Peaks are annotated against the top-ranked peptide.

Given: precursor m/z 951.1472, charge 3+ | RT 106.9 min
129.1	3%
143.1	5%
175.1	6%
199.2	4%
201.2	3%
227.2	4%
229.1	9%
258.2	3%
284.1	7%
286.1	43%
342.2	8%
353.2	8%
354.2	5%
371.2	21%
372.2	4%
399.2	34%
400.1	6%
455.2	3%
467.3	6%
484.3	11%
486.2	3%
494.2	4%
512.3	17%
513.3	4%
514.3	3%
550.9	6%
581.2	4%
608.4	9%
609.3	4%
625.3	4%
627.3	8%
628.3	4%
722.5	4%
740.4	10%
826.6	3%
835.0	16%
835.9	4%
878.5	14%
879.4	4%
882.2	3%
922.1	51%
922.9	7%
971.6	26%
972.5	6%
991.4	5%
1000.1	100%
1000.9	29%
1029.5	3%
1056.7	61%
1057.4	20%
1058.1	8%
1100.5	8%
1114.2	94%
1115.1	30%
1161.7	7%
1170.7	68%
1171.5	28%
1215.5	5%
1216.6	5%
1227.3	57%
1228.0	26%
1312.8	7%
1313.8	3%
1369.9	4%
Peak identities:
| m/z | ion |
|---|---|
| 175.1 | y1 +R |
| 227.2 | y3 2+ +FM |
| 1029.5 | y8 |
| 1100.5 | y9 +A |
| 1215.5 | y10 +D |
| 835.0 | y14 2+ |
| 878.5 | y15 2+ +S |
| 922.1 | y16 2+ +S |
| 971.6 | y17 2+ +V |
| 1000.1 | y18 2+ +G |
| 1056.7 | y19 2+ +L |
| 1114.2 | y20 2+ +D |
| 1170.7 | y21 2+ +L |
| 1227.3 | y22 2+ +L |
| 1369.9 | y25 2+ +DGI |
| 229.1 | b2 +ID |
| 286.1 | b3 +G |
| 399.2 | b4 +I |
| 512.3 | b5 +L |
| 625.3 | b6 +L |
| 740.4 | b7 +D |
| 1161.7 | y21-H2O 2+ |
| 494.2 | b5-H2O |
| 258.2 | a3 |
| 371.2 | a4 |
| 484.3 | a5 |
| 608.4 | y10 2+ or b6-NH3 |
| 400.1 | b4 iso1 |
| 513.3 | b5 iso1 |
| 1216.6 | y10 iso1 |
Best candidate: IDGILLDLGVSSPQLDDAERGFSFMR
Confidence in the match: 99%
Modifications: none
Formula: C125H199N33O41S
Calculated monoisotopic mass: 2850.4222 Da
Precursor mass error: -0.8 ppm
Share of listed intensity explained: 72%
Bonds covered: 17 of 25
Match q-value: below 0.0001

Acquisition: For digestion, trypsin was used. Data were collected with HCD fragmentation on Orbitrap Fusion. The fragment scans are low resolution (about ±0.5 m/z).